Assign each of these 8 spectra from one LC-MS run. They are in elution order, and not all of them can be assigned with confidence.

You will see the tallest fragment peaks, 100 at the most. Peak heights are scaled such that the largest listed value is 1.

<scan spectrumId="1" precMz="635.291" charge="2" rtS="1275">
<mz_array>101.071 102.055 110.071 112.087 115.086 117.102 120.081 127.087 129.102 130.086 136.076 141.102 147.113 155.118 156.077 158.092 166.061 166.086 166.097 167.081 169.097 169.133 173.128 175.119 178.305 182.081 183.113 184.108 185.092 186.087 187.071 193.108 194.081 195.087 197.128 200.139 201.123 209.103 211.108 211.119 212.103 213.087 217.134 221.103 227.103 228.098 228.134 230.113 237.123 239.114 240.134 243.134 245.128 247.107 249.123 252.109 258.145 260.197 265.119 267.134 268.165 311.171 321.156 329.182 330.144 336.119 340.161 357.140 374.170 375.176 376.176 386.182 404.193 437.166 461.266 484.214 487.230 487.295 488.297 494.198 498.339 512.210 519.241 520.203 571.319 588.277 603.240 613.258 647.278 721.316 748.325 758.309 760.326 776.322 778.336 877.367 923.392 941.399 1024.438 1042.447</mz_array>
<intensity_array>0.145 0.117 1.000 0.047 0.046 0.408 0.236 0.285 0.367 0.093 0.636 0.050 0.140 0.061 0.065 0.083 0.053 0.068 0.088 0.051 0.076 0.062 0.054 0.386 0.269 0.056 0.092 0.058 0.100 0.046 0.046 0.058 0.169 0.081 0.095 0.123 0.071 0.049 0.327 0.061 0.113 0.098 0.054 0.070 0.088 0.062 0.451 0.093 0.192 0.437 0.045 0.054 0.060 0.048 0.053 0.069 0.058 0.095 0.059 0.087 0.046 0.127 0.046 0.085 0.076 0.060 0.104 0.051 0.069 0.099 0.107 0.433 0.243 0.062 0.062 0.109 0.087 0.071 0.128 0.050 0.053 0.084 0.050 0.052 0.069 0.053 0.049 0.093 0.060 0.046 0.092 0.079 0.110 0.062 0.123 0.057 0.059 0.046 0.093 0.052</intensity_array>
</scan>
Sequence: unknown

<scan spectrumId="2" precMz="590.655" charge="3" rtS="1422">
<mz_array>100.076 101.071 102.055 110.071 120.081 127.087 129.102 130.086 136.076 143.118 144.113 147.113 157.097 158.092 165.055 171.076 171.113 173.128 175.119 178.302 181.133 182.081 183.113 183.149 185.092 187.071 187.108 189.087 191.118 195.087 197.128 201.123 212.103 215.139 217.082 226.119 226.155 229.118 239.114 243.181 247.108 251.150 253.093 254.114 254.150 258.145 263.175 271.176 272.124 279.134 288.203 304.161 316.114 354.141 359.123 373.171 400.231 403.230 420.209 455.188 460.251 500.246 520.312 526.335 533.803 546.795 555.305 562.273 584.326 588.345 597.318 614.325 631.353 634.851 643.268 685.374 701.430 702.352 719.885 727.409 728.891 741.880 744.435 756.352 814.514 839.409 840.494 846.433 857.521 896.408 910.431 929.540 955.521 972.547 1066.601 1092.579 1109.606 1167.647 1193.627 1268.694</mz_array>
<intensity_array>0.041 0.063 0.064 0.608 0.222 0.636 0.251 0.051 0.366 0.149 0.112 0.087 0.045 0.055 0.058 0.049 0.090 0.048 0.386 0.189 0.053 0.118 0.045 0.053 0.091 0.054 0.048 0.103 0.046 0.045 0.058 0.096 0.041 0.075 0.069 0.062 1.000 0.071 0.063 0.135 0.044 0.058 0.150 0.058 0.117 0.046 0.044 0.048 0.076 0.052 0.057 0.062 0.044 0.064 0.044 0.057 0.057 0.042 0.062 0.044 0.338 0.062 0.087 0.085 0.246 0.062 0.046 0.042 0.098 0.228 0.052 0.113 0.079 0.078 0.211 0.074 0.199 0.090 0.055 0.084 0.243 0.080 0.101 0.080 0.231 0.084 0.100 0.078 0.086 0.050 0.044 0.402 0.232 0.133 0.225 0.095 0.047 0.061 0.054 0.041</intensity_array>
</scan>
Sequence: no confident match

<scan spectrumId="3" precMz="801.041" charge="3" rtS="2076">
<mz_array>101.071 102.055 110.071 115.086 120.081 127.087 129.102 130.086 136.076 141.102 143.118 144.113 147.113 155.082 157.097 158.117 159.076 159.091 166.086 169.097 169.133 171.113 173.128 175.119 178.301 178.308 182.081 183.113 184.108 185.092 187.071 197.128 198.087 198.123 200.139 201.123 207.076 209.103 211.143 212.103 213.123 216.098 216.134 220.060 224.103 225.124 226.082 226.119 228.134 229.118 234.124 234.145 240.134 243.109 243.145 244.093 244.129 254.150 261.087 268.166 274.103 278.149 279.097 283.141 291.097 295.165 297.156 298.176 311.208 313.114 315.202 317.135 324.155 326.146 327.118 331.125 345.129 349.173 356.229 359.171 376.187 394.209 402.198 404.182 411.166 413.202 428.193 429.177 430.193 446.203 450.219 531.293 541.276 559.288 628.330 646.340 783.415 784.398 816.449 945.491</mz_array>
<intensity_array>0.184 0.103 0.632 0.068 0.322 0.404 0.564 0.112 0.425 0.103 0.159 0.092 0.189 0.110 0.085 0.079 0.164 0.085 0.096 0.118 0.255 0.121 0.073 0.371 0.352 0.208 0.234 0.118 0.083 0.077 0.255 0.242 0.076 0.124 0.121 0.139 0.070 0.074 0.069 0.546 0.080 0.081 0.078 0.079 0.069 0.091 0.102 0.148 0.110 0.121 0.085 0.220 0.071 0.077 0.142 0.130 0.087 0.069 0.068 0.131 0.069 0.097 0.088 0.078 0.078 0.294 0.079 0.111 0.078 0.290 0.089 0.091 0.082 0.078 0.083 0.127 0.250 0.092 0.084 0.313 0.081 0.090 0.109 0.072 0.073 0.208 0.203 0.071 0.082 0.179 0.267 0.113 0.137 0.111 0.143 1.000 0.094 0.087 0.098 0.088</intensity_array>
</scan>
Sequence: unknown

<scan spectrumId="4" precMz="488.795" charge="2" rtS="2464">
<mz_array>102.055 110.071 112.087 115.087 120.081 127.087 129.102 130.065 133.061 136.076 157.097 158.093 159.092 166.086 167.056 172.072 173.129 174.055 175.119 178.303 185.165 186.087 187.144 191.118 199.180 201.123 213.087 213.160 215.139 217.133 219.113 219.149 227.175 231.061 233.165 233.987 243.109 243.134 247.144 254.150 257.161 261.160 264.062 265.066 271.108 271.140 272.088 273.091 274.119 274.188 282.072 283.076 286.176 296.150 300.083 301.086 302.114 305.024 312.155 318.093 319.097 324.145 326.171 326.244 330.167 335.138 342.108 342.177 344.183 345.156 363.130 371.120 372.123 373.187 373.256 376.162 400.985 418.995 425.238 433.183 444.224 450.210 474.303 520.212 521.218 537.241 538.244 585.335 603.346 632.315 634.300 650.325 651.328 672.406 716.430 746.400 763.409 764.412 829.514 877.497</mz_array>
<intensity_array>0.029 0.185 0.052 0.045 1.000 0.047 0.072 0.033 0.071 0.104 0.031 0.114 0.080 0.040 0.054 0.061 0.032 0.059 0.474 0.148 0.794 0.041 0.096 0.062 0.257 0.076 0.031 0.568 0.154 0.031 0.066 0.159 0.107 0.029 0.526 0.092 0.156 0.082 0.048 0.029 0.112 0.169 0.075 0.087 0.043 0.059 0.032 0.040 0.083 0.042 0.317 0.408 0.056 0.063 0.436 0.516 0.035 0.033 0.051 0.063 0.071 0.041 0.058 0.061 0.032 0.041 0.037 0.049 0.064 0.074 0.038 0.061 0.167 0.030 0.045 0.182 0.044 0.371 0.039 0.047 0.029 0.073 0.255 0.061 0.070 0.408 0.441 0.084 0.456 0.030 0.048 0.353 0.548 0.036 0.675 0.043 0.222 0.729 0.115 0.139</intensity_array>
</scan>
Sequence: FLIETVVR
Conf.: firm, 99%
Competing matches: n/a
Marked peaks:
175.119: y1
274.188: y2
373.256: y3
474.303: y4
603.346: y5
716.430: y6
829.514: y7
261.160: b2
158.093: y1-NH3
257.161: y2-NH3
585.335: y5-H2O
233.165: a2
312.155: int ETV-H2O
326.171: int IET-H2O
330.167: int ETV
344.183: int IET
102.055: E immonium
112.087: R-NH3 immonium
120.081: F immonium

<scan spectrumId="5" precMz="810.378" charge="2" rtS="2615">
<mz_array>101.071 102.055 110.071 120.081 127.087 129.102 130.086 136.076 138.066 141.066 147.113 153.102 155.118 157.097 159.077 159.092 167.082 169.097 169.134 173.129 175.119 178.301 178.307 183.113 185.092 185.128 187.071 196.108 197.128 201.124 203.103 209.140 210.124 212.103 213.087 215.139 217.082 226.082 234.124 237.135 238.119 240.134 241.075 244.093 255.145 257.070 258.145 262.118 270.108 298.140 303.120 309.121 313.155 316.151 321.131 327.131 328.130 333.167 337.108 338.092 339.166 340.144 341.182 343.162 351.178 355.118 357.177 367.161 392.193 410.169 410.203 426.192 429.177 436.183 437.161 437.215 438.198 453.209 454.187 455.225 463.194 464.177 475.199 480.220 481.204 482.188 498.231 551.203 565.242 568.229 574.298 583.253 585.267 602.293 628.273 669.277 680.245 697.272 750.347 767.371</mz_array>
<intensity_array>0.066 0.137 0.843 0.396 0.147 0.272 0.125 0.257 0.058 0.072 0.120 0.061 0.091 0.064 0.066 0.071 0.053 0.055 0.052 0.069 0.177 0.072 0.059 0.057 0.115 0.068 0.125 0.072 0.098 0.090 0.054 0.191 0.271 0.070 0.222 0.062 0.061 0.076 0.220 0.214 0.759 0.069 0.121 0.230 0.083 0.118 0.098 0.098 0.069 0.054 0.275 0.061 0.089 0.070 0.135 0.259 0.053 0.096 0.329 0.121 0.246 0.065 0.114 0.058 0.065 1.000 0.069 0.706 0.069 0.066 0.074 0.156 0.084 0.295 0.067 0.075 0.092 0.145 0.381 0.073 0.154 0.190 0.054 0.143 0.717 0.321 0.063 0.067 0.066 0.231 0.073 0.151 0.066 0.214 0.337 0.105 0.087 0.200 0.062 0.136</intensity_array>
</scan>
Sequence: unassigned

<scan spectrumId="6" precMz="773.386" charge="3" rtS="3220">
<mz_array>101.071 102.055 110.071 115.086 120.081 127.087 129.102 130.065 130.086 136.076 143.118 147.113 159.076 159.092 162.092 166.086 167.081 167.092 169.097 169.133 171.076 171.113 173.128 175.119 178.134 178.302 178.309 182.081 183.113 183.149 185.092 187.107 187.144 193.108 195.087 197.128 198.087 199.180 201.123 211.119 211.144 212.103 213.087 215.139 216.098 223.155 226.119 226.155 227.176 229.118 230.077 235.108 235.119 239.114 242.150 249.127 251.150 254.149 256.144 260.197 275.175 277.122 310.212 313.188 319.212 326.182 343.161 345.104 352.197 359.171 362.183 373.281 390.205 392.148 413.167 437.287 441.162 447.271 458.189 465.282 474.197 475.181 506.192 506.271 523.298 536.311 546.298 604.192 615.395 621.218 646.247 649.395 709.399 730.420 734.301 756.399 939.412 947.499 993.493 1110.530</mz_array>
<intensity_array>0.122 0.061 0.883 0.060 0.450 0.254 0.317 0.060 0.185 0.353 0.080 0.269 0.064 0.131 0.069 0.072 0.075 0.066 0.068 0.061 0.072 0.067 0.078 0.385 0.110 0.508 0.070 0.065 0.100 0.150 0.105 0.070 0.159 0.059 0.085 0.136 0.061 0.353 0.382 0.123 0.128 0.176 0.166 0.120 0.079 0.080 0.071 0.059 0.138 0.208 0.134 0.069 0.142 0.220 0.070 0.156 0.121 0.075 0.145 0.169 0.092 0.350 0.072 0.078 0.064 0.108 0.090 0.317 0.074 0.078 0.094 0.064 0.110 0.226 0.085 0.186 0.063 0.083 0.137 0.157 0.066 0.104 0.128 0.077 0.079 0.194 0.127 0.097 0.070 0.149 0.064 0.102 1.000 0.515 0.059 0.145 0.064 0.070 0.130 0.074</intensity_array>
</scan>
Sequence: unassigned

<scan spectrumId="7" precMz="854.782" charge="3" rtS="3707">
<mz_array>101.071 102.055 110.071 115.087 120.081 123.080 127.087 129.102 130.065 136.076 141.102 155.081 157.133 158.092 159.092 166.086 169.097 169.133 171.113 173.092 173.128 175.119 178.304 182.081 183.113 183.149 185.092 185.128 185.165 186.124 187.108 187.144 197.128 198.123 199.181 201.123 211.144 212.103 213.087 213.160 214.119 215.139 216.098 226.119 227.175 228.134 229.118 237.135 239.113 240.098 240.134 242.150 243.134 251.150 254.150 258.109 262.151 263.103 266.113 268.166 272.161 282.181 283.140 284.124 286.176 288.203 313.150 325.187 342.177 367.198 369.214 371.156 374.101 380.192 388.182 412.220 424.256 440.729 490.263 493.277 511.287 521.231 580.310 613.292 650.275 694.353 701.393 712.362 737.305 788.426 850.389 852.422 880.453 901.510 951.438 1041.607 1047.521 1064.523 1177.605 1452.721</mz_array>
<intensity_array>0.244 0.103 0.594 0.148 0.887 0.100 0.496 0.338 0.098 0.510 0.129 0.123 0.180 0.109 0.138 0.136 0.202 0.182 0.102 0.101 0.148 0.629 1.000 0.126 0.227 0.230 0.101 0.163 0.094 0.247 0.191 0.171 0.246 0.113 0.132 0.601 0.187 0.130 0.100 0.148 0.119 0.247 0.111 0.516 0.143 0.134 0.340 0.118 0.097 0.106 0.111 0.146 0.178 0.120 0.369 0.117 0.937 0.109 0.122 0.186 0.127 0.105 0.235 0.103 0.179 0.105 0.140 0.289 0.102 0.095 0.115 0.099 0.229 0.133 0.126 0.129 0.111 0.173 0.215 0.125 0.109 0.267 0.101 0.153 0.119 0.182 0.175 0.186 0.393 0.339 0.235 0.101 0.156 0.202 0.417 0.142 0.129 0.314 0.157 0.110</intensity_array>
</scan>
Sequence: none found

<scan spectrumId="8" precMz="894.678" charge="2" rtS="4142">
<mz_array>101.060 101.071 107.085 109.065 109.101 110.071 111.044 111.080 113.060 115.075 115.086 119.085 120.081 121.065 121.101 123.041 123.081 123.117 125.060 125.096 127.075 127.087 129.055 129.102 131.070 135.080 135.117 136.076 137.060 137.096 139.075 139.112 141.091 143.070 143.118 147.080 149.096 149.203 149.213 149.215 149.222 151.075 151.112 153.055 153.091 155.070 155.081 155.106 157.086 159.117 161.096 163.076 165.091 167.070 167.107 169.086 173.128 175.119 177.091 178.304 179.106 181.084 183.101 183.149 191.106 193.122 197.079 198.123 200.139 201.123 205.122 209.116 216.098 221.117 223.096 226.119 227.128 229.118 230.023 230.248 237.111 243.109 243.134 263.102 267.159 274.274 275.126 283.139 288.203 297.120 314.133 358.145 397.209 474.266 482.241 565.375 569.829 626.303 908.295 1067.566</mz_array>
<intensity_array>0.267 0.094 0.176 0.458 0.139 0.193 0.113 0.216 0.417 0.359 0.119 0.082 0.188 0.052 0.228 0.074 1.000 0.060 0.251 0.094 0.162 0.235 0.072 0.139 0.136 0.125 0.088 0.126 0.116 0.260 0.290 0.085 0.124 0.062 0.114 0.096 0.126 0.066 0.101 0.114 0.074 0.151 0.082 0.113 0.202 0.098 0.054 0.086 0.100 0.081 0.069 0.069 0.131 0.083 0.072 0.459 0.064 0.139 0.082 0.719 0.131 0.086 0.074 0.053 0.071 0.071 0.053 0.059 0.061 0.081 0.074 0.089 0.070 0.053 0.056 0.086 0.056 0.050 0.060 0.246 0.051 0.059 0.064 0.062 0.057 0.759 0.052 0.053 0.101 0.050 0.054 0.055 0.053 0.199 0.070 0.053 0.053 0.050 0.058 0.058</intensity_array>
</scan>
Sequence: not identified

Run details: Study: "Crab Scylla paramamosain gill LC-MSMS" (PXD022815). Material from Scylla paramamosain was analysed. Gill proteins extracted with 8 M urea and sonication, cleaned up, separated by SDS-PAGE in five fractions, in-gel trypsin digestion, fractions pooled; C18 nanoLC with 194 min gradient on Orbitrap Fusion Lumos, DDA HCD; MaxQuant LFQ. Proteins were digested with trypsin. The instrument was Orbitrap Fusion Lumos, and the fragmentation method was HCD.